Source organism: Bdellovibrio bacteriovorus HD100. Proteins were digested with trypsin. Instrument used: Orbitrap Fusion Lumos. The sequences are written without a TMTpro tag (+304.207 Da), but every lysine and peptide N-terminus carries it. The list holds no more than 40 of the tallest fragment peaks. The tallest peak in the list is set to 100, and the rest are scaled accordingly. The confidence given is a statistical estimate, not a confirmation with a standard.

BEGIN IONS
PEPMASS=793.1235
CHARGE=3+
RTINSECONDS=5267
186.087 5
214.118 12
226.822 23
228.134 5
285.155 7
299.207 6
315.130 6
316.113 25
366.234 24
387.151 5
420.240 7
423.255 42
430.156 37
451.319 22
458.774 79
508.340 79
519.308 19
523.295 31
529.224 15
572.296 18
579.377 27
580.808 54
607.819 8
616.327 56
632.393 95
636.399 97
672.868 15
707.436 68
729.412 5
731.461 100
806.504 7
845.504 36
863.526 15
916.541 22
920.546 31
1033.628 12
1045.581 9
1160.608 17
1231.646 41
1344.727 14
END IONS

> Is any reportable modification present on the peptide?
No modifications to list.

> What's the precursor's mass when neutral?
That works out to 2376.349 Da: (m/z − 1.00728) × 3.

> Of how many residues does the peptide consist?
The peptide has 19 residues.

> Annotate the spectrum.
451.319: y1, 508.340: y2, 579.377: y3, 636.399: y4, 707.436: y5, 806.504: y6, 863.526: y7, 920.546: y8, 1033.628: y9, 420.240: b1, 519.308: b2, 632.393: b3, 731.461: b4, 845.504: b5, 916.541: b6, 1045.581: b7, 1160.608: b8, 1231.646: b9, 1344.727: b10, 186.087: internal NA, 214.118: internal VN, 228.134: internal IGG, 285.155: internal VNA, 315.130: internal NAE, 316.113: internal AED, 387.151: internal AEDA, 430.156: internal NAED

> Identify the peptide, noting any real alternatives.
{"DVIVNAEDAIIGGVAGAGK": 0.99}